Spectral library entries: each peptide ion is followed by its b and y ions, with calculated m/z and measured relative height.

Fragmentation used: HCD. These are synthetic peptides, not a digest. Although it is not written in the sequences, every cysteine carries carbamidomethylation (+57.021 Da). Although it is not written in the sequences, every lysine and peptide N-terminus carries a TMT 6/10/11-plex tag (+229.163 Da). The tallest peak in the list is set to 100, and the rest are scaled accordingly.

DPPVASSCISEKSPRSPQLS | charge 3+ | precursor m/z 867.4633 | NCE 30
<pre>
- 344.193, 4 y(6)^2+
- 345.197, 83 b(1)
- 442.250, 2 b(2)
- 444.245, 2 y(4)
- 614.864, 10 y(9)^2+
- 638.371, 5 b(4)
- 679.385, 3 y(10)^2+
- 709.408, 4 b(5)
- 722.901, 5 y(11)^2+
- 779.444, 5 y(12)^2+
- 784.431, 9 y(7)
- 859.459, 3 y(13)^2+
- 865.463, 10 b(12)^2+
- 871.463, 6 y(8)
- 902.975, 4 y(14)^2+
- 908.979, 8 b(13)^2+
- 946.491, 3 y(15)^2+
- 982.009, 8 y(16)^2+
- 1031.544, 3 y(17)^2+
- 1080.070, 12 y(18)^2+
- 1128.596, 100 y(19)^2+
- 1156.587, 2 b(9)
- 1444.796, 4 y(11)
</pre>

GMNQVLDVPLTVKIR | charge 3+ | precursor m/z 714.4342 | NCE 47
<pre>
- 175.119, 30 y(1)
- 287.192, 26 b(1)
- 288.203, 9 y(2)
- 372.768, 2 y(4)^2+
- 418.232, 45 b(2)
- 423.292, 2 y(5)^2+
- 528.361, 23 y(7)^2+
- 532.275, 59 b(3)
- 577.895, 6 y(8)^2+
- 645.461, 5 y(3)
- 660.334, 100 b(4)
- 744.529, 6 y(4)
- 759.402, 27 b(5)
- 845.577, 10 y(5)
- 872.486, 5 b(6)
- 958.661, 6 y(6)
- 987.513, 43 b(7)
- 1055.714, 29 y(7)
- 1086.582, 2 b(8)
- 1154.782, 7 y(8)
- 1269.809, 2 y(9)
- 1382.893, 3 y(10)
</pre>

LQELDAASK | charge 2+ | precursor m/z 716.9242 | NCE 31
<pre>
- 343.254, 52 b(1)
- 376.276, 23 y(1)
- 463.308, 38 y(2)
- 471.313, 30 b(2)
- 534.345, 23 y(3)
- 600.355, 40 b(3)
- 605.382, 98 y(4)
- 713.440, 22 b(4)
- 720.409, 32 y(5)
- 828.466, 100 b(5)
- 833.493, 30 y(6)
- 899.504, 9 b(6)
- 962.536, 28 y(7)
- 970.541, 17 b(7)
- 1057.573, 8 b(8)
- 1090.594, 42 y(8)
</pre>

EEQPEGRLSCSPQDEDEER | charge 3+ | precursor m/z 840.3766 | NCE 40
<pre>
- 175.119, 93 y(1)
- 304.162, 89 y(2)
- 359.213, 38 b(1)
- 433.204, 91 y(3)
- 488.255, 59 b(2)
- 509.210, 6 y(8)^2+
- 528.270, 19 b(7)^2+
- 548.231, 24 y(4)
- 584.812, 2 b(8)^2+
- 616.314, 100 b(3)
- 628.328, 5 b(9)^2+
- 677.274, 72 y(5)
- 708.343, 13 b(10)^2+
- 713.367, 6 b(4)
- 751.859, 27 b(11)^2+
- 792.301, 19 y(6)
- 800.385, 3 b(12)^2+
- 810.850, 2 y(13)^2+
- 839.360, 31 y(14)^2+
- 842.409, 31 b(5)
- 864.415, 11 b(13)^2+
- 899.431, 11 b(6)
- 903.882, 2 y(15)^2+
- 920.359, 8 y(7)
- 921.928, 48 b(14)^2+
- 952.408, 17 y(16)^2+
- 986.449, 8 b(15)^2+
- 1016.437, 8 y(17)^2+
- 1017.412, 56 y(8)
- 1043.963, 35 b(16)^2+
- 1055.532, 1 b(7)
- 1080.958, 10 y(18)^2+
- 1104.444, 21 y(9)
- 1108.484, 8 b(17)^2+
- 1173.005, 13 b(18)^2+
- 1264.475, 11 y(10)
- 1351.507, 19 y(11)
- 1464.591, 12 y(12)
</pre>

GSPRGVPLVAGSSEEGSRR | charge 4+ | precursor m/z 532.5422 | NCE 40
<pre>
- 166.114, 2 y(2)^2+
- 175.119, 46 y(1)
- 238.140, 44 y(4)^2+
- 287.192, 5 b(1)
- 302.662, 36 y(5)^2+
- 314.192, 24 b(4)^2+
- 331.220, 1 y(2)
- 342.703, 11 b(5)^2+
- 367.183, 4 y(6)^2+
- 374.224, 24 b(2)
- 392.237, 51 b(6)^2+
- 410.699, 8 y(7)^2+
- 418.252, 3 y(3)
- 440.764, 13 b(7)^2+
- 448.900, 3 y(13)^3+
- 454.215, 6 y(8)^2+
- 475.274, 12 y(4)
- 482.726, 15 y(9)^2+
- 497.306, 100 b(8)^2+
- 518.244, 29 y(10)^2+
- 546.840, 72 b(9)^2+
- 567.779, 37 y(11)^2+
- 582.359, 25 b(10)^2+
- 604.316, 8 y(5)
- 610.869, 41 b(11)^2+
- 614.326, 1 y(18)^3+
- 624.321, 19 y(12)^2+
- 651.683, 14 b(18)^3+
- 654.385, 20 b(12)^2+
- 672.847, 54 y(13)^2+
- 684.399, 5 b(5)
- 697.901, 12 b(13)^2+
- 722.381, 3 y(14)^2+
- 733.359, 4 y(6)
- 750.892, 9 y(15)^2+
- 762.423, 12 b(14)^2+
- 783.467, 2 b(6)
- 820.391, 6 y(7)
- 826.944, 6 b(15)^2+
- 855.455, 1 b(16)^2+
- 898.971, 3 b(17)^2+
- 964.444, 7 y(9)
- 1035.481, 9 y(10)
- 1092.673, 3 b(9)
- 1134.550, 3 y(11)
- 1163.710, 2 b(10)
- 1220.731, 1 b(11)
- 1344.687, 2 y(13)
</pre>

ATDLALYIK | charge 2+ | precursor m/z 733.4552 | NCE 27
<pre>
- 301.207, 26 b(1)
- 376.276, 55 y(1)
- 402.255, 13 b(2)
- 489.360, 32 y(2)
- 517.282, 100 b(3)
- 630.366, 29 b(4)
- 652.423, 46 y(3)
- 701.403, 40 b(5)
- 765.507, 33 y(4)
- 814.487, 39 b(6)
- 836.544, 23 y(5)
- 949.628, 60 y(6)
- 977.551, 28 b(7)
- 1064.655, 8 y(7)
- 1090.635, 22 b(8)
- 1165.703, 15 y(8)
</pre>